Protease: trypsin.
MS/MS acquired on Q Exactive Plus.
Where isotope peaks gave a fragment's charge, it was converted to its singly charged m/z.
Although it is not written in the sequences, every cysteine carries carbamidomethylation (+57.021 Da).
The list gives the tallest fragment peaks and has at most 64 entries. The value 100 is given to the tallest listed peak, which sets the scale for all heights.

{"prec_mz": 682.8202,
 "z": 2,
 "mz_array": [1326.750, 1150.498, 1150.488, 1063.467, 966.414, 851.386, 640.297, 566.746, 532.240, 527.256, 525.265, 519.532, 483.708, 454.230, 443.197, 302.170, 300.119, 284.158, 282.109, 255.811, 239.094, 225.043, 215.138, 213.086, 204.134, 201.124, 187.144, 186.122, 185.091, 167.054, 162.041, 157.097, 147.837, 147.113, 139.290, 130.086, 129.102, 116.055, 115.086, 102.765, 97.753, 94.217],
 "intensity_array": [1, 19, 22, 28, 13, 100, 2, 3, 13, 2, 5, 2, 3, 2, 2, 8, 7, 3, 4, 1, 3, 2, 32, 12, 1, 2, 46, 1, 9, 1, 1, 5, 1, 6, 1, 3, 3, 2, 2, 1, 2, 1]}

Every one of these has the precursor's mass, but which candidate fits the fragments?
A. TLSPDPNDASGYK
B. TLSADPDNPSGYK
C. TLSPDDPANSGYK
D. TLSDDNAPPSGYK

(A)
The matched b and y ions number 12 for A, 7 for B, 10 for C and 7 for D.

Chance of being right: 0.98
Fragment ions:
* 147.113 = y1
* 454.230 = y4
* 525.265 = y5
* 640.297 = y6
* 851.386 = y8
* 966.414 = y9
* 483.708 = y9^2
* 1063.467 = y10
* 532.240 = y10^2
* 1150.498 = y11
* 215.138 = b2
* 302.170 = b3
* 129.102 = y1-H2O
* 130.086 = y1-NH3
* 566.746 = y11-H2O^2
* 284.158 = b3-H2O
* 187.144 = a2
* 157.097 = internal-SP-CO
* 185.091 = internal-SP
* 201.124 = internal-LS
* 213.086 = internal-PD
* 282.109 = internal-SPD-H2O
* 300.119 = internal-SPD